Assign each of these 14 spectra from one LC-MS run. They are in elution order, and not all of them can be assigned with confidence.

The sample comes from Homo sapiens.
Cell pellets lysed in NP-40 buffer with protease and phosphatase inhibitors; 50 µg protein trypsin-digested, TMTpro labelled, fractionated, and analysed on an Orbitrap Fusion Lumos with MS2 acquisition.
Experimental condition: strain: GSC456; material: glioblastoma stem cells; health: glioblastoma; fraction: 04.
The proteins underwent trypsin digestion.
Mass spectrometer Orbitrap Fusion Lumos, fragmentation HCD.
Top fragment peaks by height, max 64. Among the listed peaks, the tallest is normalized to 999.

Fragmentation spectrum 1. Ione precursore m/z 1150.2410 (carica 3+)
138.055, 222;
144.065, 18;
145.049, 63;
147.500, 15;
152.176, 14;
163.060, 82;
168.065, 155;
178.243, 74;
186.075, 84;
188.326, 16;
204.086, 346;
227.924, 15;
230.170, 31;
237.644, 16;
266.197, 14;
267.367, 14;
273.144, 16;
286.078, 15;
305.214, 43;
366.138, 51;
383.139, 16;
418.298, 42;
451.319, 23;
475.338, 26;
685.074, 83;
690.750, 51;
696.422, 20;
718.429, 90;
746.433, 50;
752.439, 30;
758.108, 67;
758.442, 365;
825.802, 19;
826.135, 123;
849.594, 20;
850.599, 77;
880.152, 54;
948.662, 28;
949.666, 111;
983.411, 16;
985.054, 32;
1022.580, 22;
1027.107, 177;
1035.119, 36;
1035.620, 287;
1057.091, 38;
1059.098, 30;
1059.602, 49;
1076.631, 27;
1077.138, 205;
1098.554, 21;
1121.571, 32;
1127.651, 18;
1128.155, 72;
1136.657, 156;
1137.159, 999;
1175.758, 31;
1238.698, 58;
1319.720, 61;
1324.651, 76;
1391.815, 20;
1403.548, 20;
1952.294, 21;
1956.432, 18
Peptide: (tmtpro)-LK(tmtpro)VPESENN(HexNAc2Hex6)K(tmtpro) (prob. 90%)
Theoretical neutral mass: 3447.7059 Da
Cleavages seen: 6 of 9
What each peak is:
HexNAc fragment	138.055
HexNAc fragment	144.065
HexNAc-2H2O	168.065
HexNAc-H2O	186.075
HexNAc	204.086
intact tag	305.214
HexHexNAc	366.138
b1	418.298
y1	451.319
b3 2+	475.338
Y0 3+	690.750
b7 2+	696.422
Y1 3+	758.442
Y2 3+	826.135
b2	850.599
Y3 3+	880.152
b3	949.666
Y0 2+	1035.620
y7	1121.571
Y1 2+	1137.159
b5	1175.758
Y2 2+	1238.698
Y3 2+	1319.720

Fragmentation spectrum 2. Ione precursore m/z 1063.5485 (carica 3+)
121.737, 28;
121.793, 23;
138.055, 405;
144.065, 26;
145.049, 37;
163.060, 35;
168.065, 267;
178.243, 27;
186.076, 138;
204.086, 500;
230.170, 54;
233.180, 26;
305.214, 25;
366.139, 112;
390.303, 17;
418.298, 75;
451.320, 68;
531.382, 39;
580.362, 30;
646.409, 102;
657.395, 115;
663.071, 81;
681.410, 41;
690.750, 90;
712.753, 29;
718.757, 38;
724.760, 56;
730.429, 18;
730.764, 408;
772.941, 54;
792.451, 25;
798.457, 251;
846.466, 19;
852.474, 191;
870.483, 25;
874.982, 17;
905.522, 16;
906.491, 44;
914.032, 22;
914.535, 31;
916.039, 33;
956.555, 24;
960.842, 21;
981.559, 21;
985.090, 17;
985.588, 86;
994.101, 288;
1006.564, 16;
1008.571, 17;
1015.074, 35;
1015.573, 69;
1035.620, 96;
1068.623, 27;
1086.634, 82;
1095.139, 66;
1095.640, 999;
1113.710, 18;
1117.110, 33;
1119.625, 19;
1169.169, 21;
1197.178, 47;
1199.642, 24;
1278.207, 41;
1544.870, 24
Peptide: (tmtpro)-LIDNNK(tmtpro)TEK(tmtpro) carrying about 1200 Da of N-glycan of unsettled composition, taking the precursor as the M+1 isotope peak (prob. 90%)
What each peak is:
HexNAc fragment	138.055
HexNAc fragment	144.065
HexNAc-2H2O	168.065
HexNAc-H2O	186.076
HexNAc	204.086
intact tag	305.214
HexHexNAc	366.139
a1	390.303
b1	418.298
y1	451.320
b2	531.382
y2	580.362
b3	646.409
Y0 3+	663.071
y3	681.410
Y1 3+	730.764
Y2 3+	798.457
Y3 3+	852.474
Y4 3+	906.491
Y0 2+	994.101
Y1 2+	1095.640
y4	1113.710
Y2 2+	1197.178
Y3 2+	1278.207

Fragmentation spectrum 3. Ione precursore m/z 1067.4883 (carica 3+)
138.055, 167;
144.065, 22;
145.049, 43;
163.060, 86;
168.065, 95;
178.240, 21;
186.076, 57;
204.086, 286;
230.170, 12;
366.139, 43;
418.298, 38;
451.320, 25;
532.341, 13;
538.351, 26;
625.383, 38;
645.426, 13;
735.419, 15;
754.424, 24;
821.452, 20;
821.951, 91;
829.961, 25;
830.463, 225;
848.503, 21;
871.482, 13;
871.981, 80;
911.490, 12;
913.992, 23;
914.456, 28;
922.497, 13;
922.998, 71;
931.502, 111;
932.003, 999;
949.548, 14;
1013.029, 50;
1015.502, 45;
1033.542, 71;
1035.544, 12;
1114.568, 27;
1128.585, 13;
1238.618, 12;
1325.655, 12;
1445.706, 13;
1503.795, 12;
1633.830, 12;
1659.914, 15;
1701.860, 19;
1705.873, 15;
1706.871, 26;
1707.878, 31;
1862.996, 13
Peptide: (tmtpro)-LN(HexNAc2Hex7)ITC(cam)ESSK(tmtpro) (prob. 90%)
Theoretical neutral mass: 3199.4444 Da
Cleavages seen: 8 of 8
What each peak is:
HexNAc fragment	138.055
HexNAc fragment	144.065
HexNAc-2H2O	168.065
HexNAc-H2O	186.076
HexNAc	204.086
HexHexNAc	366.139
b1	418.298
y1	451.320
b2	532.341
y2	538.351
y3	625.383
b3	645.426
y4	754.424
Y0 2+	830.463
y5	914.456
Y1 2+	932.003
y6	1015.502
Y2 2+	1033.542
b6	1035.544
Y3 2+	1114.568
y7	1128.585
Y0	1659.914
Y1	1862.996

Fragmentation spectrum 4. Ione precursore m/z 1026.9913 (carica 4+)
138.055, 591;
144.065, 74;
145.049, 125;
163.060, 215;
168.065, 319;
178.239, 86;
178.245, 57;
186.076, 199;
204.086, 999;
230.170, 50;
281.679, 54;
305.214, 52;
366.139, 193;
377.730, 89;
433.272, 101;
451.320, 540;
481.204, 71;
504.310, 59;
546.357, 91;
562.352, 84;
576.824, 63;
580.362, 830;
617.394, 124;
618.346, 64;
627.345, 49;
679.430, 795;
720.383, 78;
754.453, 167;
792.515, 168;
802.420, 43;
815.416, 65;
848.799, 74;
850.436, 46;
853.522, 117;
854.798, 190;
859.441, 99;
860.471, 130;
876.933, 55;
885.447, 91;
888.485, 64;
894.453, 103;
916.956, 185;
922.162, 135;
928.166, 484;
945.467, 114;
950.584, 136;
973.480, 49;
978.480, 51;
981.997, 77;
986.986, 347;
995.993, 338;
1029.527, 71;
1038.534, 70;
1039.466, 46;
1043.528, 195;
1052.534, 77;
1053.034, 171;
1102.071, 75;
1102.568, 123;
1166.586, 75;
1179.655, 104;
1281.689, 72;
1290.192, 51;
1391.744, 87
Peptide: (tmtpro)-QAIHVGNQTFNDGTIVEK(tmtpro) plus an N-glycan near 1525 Da; its composition is open, taking the precursor as the M+1 isotope peak (prob. 90%)
What each peak is:
HexNAc fragment	138.055
HexNAc fragment	144.065
HexNAc-2H2O	168.065
HexNAc-H2O	186.076
HexNAc	204.086
y2-H2O 2+	281.679
intact tag	305.214
HexHexNAc	366.139
b4 2+	377.730
b1	433.272
y1	451.320
b2	504.310
y2-H2O	562.352
b8 2+	576.824
y2	580.362
b3	617.394
b9-H2O 2+	618.346
b9 2+	627.345
y3	679.430
b4	754.453
y4	792.515
b12 2+	815.416
b5	853.522
Y0 3+	860.471
b14-H2O 2+	885.447
b14 2+	894.453
Y1 3+	928.166
y6	950.584
y8	1179.655
Y1 2+	1391.744

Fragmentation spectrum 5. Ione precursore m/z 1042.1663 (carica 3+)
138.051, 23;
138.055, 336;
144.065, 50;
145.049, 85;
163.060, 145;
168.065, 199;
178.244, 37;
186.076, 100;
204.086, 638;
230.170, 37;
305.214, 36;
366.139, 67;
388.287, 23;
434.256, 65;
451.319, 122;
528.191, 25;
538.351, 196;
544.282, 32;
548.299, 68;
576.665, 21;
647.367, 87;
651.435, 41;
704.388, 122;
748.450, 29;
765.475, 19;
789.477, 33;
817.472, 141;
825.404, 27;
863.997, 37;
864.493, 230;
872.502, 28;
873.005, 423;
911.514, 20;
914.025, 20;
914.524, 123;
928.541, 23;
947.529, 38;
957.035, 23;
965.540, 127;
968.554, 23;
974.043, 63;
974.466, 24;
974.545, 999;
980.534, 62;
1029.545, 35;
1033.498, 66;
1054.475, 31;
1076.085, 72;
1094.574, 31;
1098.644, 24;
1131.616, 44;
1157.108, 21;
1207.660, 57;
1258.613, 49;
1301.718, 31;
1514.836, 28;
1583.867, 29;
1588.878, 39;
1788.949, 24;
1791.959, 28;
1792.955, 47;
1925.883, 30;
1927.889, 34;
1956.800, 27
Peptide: (tmtpro)-ENVGIYN(HexNAc2Hex6)LSK(tmtpro) with an M+1 precursor (prob. 90%)
Theoretical neutral mass: 3122.4773 Da
Cleavages seen: 9 of 9
What each peak is:
HexNAc fragment	138.055
HexNAc fragment	144.065
HexNAc-2H2O	168.065
HexNAc-H2O	186.076
HexNAc	204.086
intact tag	305.214
HexHexNAc	366.139
b1	434.256
y1	451.319
Hex2HexNAc	528.191
y2	538.351
b2	548.299
b3	647.367
y3	651.435
b4	704.388
y4-NH3	748.450
y4	765.475
a5	789.477
b5	817.472
Y0 2+	873.005
y5-NH3	911.514
y5	928.541
Y1 2+	974.545
b6	980.534
Y2 2+	1076.085
b7	1094.574
y7	1098.644
Y3 2+	1157.108
b8	1207.660

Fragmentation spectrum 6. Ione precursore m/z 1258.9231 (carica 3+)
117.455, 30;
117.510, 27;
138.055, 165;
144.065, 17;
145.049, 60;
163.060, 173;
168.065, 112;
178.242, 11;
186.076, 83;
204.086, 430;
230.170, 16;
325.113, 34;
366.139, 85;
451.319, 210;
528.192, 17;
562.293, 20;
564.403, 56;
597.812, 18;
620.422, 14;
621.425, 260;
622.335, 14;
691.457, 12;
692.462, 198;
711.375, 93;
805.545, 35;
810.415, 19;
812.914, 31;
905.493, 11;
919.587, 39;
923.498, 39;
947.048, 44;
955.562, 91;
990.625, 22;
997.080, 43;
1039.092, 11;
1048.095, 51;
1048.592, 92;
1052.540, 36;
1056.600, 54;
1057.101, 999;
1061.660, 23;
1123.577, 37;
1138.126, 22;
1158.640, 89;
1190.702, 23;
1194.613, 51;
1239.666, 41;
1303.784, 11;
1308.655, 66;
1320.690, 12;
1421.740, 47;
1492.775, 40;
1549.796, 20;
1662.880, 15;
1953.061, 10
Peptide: (tmtpro)-N(HexNAc2Hex9)STIEAANLAGLK(tmtpro) (prob. 90%)
Theoretical neutral mass: 3773.7471 Da
Cleavages seen: 10 of 12
What each peak is:
HexNAc fragment	138.055
HexNAc fragment	144.065
HexNAc-2H2O	168.065
HexNAc-H2O	186.076
HexNAc	204.086
HexHexNAc	366.139
y1	451.319
Hex2HexNAc	528.192
y2	564.403
y3	621.425
y4	692.462
y5	805.545
y6	919.587
Y0 2+	955.562
y7	990.625
Y1 2+	1057.101
y8	1061.660
Y2 2+	1158.640
y9	1190.702
Y3 2+	1239.666
y10	1303.784
Y4 2+	1320.690

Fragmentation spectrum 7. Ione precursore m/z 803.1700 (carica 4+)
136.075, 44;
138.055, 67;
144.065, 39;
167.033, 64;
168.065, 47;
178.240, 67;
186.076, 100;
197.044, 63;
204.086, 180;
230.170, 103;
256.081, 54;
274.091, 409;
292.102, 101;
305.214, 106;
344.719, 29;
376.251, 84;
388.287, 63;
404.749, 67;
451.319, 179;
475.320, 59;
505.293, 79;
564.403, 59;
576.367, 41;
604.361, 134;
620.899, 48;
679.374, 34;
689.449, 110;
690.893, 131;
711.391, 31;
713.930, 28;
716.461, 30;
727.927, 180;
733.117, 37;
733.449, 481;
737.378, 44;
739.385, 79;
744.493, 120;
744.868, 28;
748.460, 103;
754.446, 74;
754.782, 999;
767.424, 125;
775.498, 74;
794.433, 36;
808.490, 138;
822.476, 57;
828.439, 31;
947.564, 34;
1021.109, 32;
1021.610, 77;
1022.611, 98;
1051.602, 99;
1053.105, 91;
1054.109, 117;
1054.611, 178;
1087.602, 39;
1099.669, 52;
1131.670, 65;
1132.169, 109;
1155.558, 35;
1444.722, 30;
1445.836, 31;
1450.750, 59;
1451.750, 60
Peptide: (tmtpro)-AEVYPS(O-HexNAc1Hex1NeuAc2)AK(tmtpro)PM(ox)IK(tmtpro) (prob. 90%)
Theoretical neutral mass: 3208.6505 Da
Cleavages seen: 8 of 11
What each peak is:
imm Y	136.075
HexNAc fragment	138.055
HexNAc fragment	144.065
HexNAc-2H2O	168.065
HexNAc-H2O	186.076
HexNAc	204.086
NeuAc-H2O	274.091
NeuAc	292.102
intact tag	305.214
b1	376.251
y4 2+	404.749
y1	451.319
b2	505.293
y2	564.403
a3	576.367
b3	604.361
y5 2+	620.899
y8-CH4SO 2+	716.461
b8 2+	727.927
y4-CH4SO	744.493
y8 2+	748.460
Y0 3+	754.782
b4	767.424
y4	808.490
Y1 3+	822.476
Y0 2+	1131.670
Y0 2+ iso1	1132.169

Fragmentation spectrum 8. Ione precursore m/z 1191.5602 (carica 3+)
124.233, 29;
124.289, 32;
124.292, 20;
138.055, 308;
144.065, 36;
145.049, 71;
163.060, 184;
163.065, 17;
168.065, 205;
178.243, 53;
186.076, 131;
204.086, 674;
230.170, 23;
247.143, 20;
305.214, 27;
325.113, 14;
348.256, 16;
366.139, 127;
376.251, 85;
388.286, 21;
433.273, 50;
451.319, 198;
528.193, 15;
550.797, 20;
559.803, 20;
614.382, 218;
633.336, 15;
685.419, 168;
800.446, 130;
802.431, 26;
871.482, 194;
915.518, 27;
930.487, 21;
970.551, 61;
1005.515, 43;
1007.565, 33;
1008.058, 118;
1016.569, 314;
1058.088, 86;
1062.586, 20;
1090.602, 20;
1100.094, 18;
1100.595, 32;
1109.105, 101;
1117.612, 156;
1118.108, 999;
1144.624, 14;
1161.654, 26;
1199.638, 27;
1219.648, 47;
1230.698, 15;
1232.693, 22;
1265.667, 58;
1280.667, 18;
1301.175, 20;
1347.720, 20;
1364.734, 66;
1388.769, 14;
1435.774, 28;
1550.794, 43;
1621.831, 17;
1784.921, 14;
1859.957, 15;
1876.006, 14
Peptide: (tmtpro)-AGPN(HexNAc2Hex7)GTLFVADAYK(tmtpro) (prob. 90%)
Theoretical neutral mass: 3571.6571 Da
Cleavages seen: 11 of 13
What each peak is:
HexNAc fragment	138.055
HexNAc fragment	144.065
HexNAc-2H2O	168.065
HexNAc-H2O	186.076
HexNAc	204.086
int FV	247.143
intact tag	305.214
a1	348.256
HexHexNAc	366.139
b1	376.251
b2	433.273
y1	451.319
Hex2HexNAc	528.193
y7-NH3 2+	550.797
y2	614.382
y3	685.419
y4	800.446
b6	802.431
y5	871.482
b7	915.518
y6	970.551
Y0 2+	1016.569
b8	1062.586
y7-NH3	1100.595
y7	1117.612
Y1 2+	1118.108
b9-NH3	1144.624
b9	1161.654
Y2 2+	1219.648
y8	1230.698
b10	1232.693
b11	1347.720
y10	1388.769

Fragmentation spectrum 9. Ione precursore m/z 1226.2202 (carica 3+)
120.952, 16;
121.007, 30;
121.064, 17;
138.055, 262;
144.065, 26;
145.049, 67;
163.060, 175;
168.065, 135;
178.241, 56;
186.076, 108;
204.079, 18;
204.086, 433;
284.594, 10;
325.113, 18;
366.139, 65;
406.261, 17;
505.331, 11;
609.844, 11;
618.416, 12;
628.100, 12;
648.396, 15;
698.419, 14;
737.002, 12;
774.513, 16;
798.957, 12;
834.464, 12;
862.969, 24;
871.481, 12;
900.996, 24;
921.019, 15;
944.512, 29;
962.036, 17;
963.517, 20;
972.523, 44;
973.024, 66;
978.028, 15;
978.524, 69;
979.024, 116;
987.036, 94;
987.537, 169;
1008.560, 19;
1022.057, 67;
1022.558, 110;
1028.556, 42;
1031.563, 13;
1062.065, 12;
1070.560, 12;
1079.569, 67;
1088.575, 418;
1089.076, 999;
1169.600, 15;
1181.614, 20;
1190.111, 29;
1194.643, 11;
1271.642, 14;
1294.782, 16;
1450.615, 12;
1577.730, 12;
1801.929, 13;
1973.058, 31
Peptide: (tmtpro)-TVIRPFYLTN(HexNAc2Hex8)SSGVD with an M+1 precursor (prob. 90%)
Theoretical neutral mass: 3674.6404 Da
Cleavages seen: 7 of 14
What each peak is:
HexNAc fragment	138.055
HexNAc fragment	144.065
HexNAc-2H2O	168.065
HexNAc-H2O	186.076
HexNAc	204.086
HexHexNAc	366.139
b1	406.261
b2	505.331
b3	618.416
b9 2+	698.419
b4	774.513
b11 2+	798.957
Y0 2+	987.036
Y0 2+ iso1	987.537
Y1 2+	1088.575
Y1 2+ iso1	1089.076
Y2 2+	1190.111
b8	1294.782
Y0	1973.058

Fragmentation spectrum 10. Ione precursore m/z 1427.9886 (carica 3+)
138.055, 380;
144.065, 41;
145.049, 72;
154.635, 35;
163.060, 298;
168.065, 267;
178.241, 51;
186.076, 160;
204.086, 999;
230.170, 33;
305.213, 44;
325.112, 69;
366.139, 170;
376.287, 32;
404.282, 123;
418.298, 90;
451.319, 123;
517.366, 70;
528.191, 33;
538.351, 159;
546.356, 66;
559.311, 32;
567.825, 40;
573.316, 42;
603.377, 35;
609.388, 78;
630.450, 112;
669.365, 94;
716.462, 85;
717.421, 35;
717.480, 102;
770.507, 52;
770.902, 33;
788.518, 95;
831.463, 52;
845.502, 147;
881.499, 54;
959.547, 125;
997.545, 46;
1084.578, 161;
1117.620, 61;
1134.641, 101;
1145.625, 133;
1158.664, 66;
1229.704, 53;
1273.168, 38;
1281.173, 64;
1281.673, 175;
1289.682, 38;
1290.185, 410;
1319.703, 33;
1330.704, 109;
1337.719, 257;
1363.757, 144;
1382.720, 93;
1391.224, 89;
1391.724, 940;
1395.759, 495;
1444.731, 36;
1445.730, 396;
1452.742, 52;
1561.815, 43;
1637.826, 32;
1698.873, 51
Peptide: (tmtpro)-LQGLENWGQDPGVSAN(HexNAc2Hex8)ASK(tmtpro) (prob. 90%)
Theoretical neutral mass: 4280.9450 Da
Cleavages seen: 13 of 18
What each peak is:
HexNAc fragment	138.055
HexNAc fragment	144.065
HexNAc-2H2O	168.065
HexNAc-H2O	186.076
HexNAc	204.086
intact tag	305.213
HexHexNAc	366.139
b1	418.298
y1	451.319
Hex2HexNAc	528.191
y2	538.351
b2	546.356
y9-NH3 2+	559.311
y9 2+	567.825
b3	603.377
y3	609.388
b4	716.462
b5	845.502
y6	881.499
b6	959.547
y9-NH3	1117.620
y9	1134.641
b7	1145.625
Y0 2+	1290.185
b9	1330.704
Y1 2+	1391.724
b10	1445.730
b13	1698.873

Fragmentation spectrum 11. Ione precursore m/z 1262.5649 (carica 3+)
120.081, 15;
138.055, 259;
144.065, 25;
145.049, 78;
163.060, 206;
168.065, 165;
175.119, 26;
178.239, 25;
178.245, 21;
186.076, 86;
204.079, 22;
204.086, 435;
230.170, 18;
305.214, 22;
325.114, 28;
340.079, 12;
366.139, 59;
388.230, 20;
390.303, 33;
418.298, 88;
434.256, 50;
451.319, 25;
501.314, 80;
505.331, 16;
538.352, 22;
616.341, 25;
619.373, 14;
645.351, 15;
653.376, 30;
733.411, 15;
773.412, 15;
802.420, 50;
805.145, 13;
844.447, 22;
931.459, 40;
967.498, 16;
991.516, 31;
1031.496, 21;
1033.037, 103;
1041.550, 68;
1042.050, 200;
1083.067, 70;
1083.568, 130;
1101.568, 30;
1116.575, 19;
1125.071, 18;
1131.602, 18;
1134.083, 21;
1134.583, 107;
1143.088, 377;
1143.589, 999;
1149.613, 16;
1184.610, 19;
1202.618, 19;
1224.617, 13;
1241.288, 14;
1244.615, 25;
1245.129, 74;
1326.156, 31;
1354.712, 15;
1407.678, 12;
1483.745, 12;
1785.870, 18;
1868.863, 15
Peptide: (tmtpro)-ISNN(HexNAc2Hex8)FTGLEWDLNVR with an M+1 precursor (prob. 90%)
Theoretical neutral mass: 3783.6680 Da
Cleavages seen: 12 of 14
What each peak is:
imm F	120.081
HexNAc fragment	138.055
HexNAc fragment	144.065
HexNAc-2H2O	168.065
y1	175.119
HexNAc-H2O	186.076
HexNAc	204.086
intact tag	305.214
HexHexNAc	366.139
y3	388.230
a1	390.303
b1	418.298
y4	501.314
b2	505.331
y5	616.341
b3	619.373
b4	733.411
y6	802.420
y7	931.459
Y0 2+	1041.550
Y0 2+ iso1	1042.050
y9	1101.568
Y1 2+	1143.088
Y1 2+ iso1	1143.589
y10-H2O	1184.610
y10	1202.618

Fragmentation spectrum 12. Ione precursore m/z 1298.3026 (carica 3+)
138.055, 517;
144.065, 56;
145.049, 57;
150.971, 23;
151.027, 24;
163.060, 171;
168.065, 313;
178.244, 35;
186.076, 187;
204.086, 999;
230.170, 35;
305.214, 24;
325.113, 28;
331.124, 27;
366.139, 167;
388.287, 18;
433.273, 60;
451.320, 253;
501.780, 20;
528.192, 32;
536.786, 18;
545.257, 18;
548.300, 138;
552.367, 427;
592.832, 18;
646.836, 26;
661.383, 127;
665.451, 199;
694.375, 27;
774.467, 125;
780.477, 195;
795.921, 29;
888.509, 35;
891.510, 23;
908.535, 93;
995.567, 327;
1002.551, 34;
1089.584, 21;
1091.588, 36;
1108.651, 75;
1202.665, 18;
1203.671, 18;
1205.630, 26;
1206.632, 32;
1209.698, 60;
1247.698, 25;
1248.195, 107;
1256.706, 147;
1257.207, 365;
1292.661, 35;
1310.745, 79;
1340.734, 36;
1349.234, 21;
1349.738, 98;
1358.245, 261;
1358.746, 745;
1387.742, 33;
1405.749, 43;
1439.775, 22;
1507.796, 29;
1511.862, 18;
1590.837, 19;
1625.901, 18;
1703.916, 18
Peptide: (tmtpro)-QDILN(HexNAc2Hex6)NSLTTLSQDITK(tmtpro) with an M+2 precursor (prob. 90%)
Theoretical neutral mass: 3889.8798 Da
Cleavages seen: 16 of 16
What each peak is:
HexNAc fragment	138.055
HexNAc fragment	144.065
HexNAc-2H2O	168.065
HexNAc-H2O	186.076
HexNAc	204.086
intact tag	305.214
int SQD	331.124
HexHexNAc	366.139
b1	433.273
y1	451.320
Hex2HexNAc	528.192
b2	548.300
y2	552.367
b3	661.383
y3	665.451
b4	774.467
y4	780.477
b5	888.509
y5-NH3	891.510
y5	908.535
y6	995.567
b6	1002.551
b7	1089.584
y7	1108.651
b8	1202.665
b8 iso1	1203.671
y8	1209.698
Y0 2+	1256.706
Y0 2+ iso1	1257.207
y9	1310.745
Y1 2+	1358.245
Y1 2+ iso1	1358.746
b10-NH3	1387.742

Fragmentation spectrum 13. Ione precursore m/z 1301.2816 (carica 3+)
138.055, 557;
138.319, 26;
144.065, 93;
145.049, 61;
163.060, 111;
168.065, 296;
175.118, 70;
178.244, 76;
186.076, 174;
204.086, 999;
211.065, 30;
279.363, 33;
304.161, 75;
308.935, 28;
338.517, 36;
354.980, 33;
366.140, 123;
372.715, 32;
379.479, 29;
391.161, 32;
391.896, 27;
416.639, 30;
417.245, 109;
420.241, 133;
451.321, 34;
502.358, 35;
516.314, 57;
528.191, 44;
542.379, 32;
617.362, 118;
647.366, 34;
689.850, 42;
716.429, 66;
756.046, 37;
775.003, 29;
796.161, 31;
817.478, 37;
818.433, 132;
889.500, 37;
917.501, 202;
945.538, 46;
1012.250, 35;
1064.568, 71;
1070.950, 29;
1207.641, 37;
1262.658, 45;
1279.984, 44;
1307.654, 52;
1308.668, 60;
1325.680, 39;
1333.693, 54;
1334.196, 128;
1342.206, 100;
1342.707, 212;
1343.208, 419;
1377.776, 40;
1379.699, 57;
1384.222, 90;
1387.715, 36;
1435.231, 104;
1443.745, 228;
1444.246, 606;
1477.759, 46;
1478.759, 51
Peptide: (tmtpro)-DLNGNVFQDAVFN(HexNAc2Hex5)QTVTVIER with an M+2 precursor (prob. 90%)
Theoretical neutral mass: 3898.8167 Da
Cleavages seen: 15 of 20
What each peak is:
HexNAc fragment	138.055
HexNAc fragment	144.065
HexNAc-2H2O	168.065
y1	175.118
HexNAc-H2O	186.076
HexNAc	204.086
y2	304.161
HexHexNAc	366.140
int FQD	391.161
y3	417.245
b1	420.241
y4	516.314
Hex2HexNAc	528.191
y5	617.362
b3	647.366
y6	716.429
y7	817.478
b5	818.433
b6	917.501
y8	945.538
b7	1064.568
b9	1307.654
b9 iso1	1308.668
Y0 2+	1342.206
Y0 2+ iso1	1342.707
Y0 2+ iso2	1343.208
Y1 2+	1443.745
Y1 2+ iso1	1444.246
b11	1477.759
b11 iso1	1478.759

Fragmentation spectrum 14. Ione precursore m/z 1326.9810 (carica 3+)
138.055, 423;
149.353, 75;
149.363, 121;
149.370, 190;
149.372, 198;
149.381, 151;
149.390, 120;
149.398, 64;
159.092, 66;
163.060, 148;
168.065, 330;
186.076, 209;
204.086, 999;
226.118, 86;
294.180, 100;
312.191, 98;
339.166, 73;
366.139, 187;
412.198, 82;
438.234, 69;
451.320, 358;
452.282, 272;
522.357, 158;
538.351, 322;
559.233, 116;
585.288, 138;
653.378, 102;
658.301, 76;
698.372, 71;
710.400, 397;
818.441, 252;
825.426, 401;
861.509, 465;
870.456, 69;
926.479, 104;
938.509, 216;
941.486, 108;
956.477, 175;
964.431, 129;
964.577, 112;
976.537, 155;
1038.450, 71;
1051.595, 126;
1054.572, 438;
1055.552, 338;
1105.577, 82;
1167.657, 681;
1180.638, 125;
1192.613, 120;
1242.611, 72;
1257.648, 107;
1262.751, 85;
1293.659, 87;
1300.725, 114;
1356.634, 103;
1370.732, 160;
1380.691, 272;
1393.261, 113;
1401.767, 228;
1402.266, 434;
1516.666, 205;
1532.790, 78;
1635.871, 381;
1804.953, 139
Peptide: not identified